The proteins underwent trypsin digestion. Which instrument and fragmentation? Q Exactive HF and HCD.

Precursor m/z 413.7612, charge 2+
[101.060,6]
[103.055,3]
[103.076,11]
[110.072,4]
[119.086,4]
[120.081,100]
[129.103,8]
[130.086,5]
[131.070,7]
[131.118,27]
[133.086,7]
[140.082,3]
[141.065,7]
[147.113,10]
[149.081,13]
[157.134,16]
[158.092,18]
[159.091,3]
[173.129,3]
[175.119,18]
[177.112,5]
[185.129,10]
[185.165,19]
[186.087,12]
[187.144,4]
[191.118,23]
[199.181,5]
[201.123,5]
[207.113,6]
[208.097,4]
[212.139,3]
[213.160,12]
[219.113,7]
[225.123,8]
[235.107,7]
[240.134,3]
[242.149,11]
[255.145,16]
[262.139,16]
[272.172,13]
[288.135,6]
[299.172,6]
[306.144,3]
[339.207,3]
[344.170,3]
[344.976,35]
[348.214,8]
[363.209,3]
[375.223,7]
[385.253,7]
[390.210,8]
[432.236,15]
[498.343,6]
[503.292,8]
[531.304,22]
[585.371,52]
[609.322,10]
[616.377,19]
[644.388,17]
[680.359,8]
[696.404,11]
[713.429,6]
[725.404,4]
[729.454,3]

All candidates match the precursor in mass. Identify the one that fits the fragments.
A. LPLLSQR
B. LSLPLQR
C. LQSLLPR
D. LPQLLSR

The answer is LQSLLPR, option C.

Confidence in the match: confident
Annotation:
* 158.092 = y1-NH3
* 175.119 = y1
* 225.123 = b2-NH3
* 242.149 = b2
* 255.145 = y2-NH3
* 272.172 = y2
* 348.214 = y6-H2O^2
* 385.253 = y3
* 498.343 = y4
* 585.371 = y5
* 696.404 = y6-NH3
* 713.429 = y6